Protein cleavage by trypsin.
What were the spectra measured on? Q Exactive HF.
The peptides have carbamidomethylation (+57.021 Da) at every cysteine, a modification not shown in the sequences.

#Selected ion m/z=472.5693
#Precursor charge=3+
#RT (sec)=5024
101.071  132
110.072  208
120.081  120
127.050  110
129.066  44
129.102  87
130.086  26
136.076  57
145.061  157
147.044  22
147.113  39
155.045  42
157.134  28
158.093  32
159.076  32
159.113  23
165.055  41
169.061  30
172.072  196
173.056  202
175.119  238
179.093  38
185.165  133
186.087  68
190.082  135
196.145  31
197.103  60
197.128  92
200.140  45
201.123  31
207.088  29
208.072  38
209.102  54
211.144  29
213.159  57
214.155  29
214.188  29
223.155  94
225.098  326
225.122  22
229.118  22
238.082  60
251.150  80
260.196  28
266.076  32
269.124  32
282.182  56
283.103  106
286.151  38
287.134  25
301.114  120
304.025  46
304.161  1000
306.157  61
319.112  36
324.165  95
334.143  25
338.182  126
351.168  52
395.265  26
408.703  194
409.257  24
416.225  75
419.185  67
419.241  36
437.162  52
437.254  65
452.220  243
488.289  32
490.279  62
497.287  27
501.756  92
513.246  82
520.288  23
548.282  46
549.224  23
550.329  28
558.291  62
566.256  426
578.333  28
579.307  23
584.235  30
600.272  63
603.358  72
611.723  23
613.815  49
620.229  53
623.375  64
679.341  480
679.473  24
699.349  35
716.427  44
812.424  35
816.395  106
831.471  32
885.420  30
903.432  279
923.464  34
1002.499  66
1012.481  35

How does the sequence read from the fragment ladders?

The precursor at m/z 472.5693 with charge 3+ has a neutral mass of 1414.686 Da.

From the C-terminus, the y series, with water plus one proton (19.018) as its origin:
y1 175.119: +156.101 = R
y2 304.161: +129.042 = E
y3 419.185: +115.024 = D
y4 566.256: +147.071 = F
y5 679.341: +113.085 = L/I
y6 816.395: +137.054 = H
y7 903.432: +87.037 = S
y8 1002.499: +99.067 = V
What remains between the final y ion and the whole peptide (MH+)? 413.19 = an unassigned stretch

b series, read from the N-terminus, beginning at a proton (1.007):
b2 173.056: +172.049 = a mass that would fit D + G
b3 301.114: +128.058 = Q

Given the precursor mass, the b ion at 301.114 and the y ion at 1002.499 break bonds that are 113.09 apart: L/I

These singly charged ions give only part of the sequence: <gap 172.049>QLVSHLFDER. Read L as L or I.

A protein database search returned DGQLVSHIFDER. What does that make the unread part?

172.049 = DG (calculated 172.048)
Total: 1414.684 Da calculated, 1414.686 Da from the precursor.

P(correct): 99%
Explained peaks:
imm Q: 101.071
imm H: 110.072
imm F: 120.081
a2: 145.061
b2-H2O: 155.045
y1-NH3: 158.093
b2: 173.056
y1: 175.119
int(LV-CO): 185.165
int(GQ): 186.087
int(SH-CO): 197.103
int(SH-H2O): 207.088
int(LV): 213.159
int(HI-CO): 223.155
int(SH): 225.098
int(HI): 251.150
b3-H2O: 283.103
y2-H2O: 286.151
y2-NH3: 287.134
b3: 301.114
y2: 304.161
int(VSH-H2O): 306.157
int(VSH): 324.165
int(SHI): 338.182
y6^2+: 408.703
y3: 419.185
y7^2+: 452.220
y8^2+: 501.756
int(HIFD): 513.246
y4-NH3: 549.224
y9^2+: 558.291
y4: 566.256
y10-NH3^2+: 613.815
y5: 679.341
y6: 816.395
y7-H2O: 885.420
y7: 903.432
y8: 1002.499